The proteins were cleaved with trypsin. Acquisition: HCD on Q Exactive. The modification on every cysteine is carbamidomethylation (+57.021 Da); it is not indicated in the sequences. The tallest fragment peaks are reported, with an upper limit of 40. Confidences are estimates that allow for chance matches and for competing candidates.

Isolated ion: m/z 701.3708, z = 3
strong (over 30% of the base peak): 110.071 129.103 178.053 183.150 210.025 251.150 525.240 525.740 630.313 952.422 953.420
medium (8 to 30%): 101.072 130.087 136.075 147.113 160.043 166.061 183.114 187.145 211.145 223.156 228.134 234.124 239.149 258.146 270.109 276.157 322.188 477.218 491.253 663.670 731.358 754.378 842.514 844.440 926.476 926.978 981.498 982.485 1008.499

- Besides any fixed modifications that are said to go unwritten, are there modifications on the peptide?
  The answer is no.

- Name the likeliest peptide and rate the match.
  LHATNQETILHLTPEQEK
Certainty: confident

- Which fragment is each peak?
  101.072 = immonium Q; 110.071 = immonium H; 129.103 = y1-H2O; 130.087 = y1-NH3; 147.113 = y1; 223.156 = a2; 251.150 = b2; 258.146 = y2-H2O; 276.157 = y2; 322.188 = b3; 491.253 = y8 2+; 630.313 = y5; 663.670 = y17 3+; 731.358 = y6; 844.440 = y7; 926.476 = y16 2+; 926.978 = y16 2+ iso1; 981.498 = y8